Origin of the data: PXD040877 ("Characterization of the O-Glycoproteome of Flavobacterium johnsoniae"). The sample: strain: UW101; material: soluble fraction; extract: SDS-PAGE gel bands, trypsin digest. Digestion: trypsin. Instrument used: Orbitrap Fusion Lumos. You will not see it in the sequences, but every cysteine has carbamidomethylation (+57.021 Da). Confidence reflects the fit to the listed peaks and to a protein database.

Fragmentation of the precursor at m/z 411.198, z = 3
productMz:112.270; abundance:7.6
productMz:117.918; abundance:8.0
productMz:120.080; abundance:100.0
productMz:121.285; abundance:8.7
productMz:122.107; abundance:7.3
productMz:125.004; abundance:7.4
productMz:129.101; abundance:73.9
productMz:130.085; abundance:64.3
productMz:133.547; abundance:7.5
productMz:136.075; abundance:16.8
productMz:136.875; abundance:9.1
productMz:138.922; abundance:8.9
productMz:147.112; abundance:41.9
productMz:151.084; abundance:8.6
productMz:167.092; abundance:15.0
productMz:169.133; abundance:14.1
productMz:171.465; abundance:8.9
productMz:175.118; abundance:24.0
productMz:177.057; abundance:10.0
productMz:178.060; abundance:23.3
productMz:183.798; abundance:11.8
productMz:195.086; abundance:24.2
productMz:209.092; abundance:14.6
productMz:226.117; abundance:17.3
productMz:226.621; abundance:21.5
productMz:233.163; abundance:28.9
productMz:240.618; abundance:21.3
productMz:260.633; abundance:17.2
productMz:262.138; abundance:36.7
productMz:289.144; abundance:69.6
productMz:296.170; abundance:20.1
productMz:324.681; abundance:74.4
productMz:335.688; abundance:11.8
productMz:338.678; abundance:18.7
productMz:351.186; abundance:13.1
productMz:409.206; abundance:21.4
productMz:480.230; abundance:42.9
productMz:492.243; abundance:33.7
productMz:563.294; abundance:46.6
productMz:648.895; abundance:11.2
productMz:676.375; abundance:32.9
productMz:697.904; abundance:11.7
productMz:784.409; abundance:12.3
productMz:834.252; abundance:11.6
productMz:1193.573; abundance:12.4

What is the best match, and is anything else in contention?
GHREPVM[Oxidation]FDK
Estimated confidence: secure

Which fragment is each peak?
{"120.080": "F immonium", "129.101": "y1-H2O", "289.144": "b5++", "130.085": "y1-NH3", "480.230": "b4", "147.112": "y1", "262.138": "y2", "492.243": "y4-CH4SO", "195.086": "b2", "409.206": "y3", "240.618": "b4++", "338.678": "b6++", "167.092": "a2", "351.186": "b3"}

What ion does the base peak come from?
The annotation at m/z 120.080 is F immonium, which stands for the immonium ion of phenylalanine.

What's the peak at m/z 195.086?
m/z 195.086 = b2; the first 2 residues (GH), charge 1+.

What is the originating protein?
Ribonucleoside-diphosphate reductase (Fjoh_0521, A5FMM0), residues 8 to 17.